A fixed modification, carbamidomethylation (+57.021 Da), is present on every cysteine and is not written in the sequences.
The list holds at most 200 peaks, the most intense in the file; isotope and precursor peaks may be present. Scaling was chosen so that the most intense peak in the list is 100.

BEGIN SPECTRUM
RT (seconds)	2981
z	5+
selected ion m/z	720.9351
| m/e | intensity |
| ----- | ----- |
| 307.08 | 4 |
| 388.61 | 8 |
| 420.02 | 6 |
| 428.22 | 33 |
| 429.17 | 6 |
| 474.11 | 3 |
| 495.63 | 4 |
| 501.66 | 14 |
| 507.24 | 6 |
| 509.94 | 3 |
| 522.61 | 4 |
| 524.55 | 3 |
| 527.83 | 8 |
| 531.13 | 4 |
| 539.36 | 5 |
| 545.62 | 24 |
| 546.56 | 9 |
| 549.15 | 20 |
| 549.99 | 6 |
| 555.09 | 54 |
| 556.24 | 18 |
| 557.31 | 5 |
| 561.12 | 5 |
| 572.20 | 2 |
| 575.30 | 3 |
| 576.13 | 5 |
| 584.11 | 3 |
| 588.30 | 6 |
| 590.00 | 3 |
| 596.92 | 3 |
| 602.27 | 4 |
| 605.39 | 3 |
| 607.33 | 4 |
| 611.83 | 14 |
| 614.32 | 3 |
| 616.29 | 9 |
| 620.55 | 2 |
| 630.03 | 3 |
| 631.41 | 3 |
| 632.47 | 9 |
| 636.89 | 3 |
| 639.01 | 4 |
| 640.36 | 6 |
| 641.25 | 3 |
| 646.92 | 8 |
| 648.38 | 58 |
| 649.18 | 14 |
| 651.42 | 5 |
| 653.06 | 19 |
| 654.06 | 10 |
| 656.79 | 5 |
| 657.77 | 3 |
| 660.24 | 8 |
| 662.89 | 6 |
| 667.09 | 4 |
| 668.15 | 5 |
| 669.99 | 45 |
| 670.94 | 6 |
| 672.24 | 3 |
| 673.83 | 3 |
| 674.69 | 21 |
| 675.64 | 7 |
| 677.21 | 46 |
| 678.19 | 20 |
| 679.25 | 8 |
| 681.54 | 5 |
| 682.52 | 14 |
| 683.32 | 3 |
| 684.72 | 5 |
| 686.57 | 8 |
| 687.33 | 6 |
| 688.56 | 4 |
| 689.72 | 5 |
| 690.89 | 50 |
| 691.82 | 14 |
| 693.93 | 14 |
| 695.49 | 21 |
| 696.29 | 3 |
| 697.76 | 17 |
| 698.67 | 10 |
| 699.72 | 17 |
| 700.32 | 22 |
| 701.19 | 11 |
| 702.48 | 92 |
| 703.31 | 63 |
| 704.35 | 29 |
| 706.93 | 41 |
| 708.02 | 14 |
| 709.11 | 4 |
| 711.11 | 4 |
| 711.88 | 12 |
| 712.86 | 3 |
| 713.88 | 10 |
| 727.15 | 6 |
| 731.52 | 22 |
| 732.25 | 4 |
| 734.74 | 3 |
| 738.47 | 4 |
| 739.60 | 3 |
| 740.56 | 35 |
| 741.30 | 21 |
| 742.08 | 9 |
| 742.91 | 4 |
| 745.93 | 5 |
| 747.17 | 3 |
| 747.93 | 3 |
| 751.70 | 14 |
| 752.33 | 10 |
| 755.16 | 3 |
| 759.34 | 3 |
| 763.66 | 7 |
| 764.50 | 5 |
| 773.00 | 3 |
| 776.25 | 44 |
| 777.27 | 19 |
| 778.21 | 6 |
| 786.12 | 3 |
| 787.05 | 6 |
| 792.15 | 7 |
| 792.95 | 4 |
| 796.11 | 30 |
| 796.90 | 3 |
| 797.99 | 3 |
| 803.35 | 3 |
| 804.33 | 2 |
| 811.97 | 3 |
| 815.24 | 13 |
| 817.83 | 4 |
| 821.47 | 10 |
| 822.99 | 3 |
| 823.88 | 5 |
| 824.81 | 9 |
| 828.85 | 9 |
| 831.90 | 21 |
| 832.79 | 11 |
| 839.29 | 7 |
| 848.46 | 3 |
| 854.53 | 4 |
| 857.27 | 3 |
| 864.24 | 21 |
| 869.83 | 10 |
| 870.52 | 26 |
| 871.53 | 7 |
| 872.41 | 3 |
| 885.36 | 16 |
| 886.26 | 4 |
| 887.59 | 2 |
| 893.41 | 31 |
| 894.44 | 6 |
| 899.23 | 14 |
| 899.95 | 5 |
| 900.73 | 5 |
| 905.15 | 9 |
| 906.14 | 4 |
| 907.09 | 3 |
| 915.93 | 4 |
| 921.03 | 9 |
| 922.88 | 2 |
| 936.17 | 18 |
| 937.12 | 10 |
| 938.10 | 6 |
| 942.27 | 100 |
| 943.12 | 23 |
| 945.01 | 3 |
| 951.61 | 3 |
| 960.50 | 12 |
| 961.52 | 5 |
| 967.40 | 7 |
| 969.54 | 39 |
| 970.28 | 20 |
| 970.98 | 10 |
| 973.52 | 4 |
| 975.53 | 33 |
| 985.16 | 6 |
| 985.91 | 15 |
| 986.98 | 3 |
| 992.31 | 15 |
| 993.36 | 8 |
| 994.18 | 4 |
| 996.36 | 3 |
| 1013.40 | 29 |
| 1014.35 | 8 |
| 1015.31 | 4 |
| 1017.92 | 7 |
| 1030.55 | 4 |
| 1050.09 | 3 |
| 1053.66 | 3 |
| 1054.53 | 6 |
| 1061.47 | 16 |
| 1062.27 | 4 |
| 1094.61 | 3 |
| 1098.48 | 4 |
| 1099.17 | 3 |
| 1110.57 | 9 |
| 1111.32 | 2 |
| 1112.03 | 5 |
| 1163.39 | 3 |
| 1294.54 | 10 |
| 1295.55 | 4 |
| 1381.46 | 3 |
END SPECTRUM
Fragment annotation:
* 307.08 = y2+
* 549.15 = y4+
* 677.21 = y5+
* 776.25 = y6+
* 992.31 = y8+
* 690.89 = y12++
* 969.54 = y17++
* 752.33 = b12++
* 985.91 = b16++
* 741.30 = b6-H2O+ or b18+++
* 975.53 = b25+++ or y8-NH3+
* 549.99 = y4+ isotope
* 678.19 = y5+ isotope
* 777.27 = y6+ isotope
* 993.36 = y8+ isotope
Ranked matches:
1. RESEKEN[+0.9840]YLSEHCPPLHIP[+15.9949]GSMSEVQELCK [35%]
2. RESEKEN[+0.9840]YLSEHCPPLHIPGSM[+15.9949]SEVQELCK [20%]
3. RESEKENYLSEHCPPLHIPGSM[+15.9949]SEVQELCK via the M+1 peak [20%]
4. R[+0.9840]ESEKENYLSEHCPPLHIPGSM[+15.9949]SEVQELCK [10%]
Measured neutral mass: 3599.639 Da

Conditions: Digestion was done with trypsin. Fragmentation was carried out by CID. Fragment tolerance: 0.5 m/z.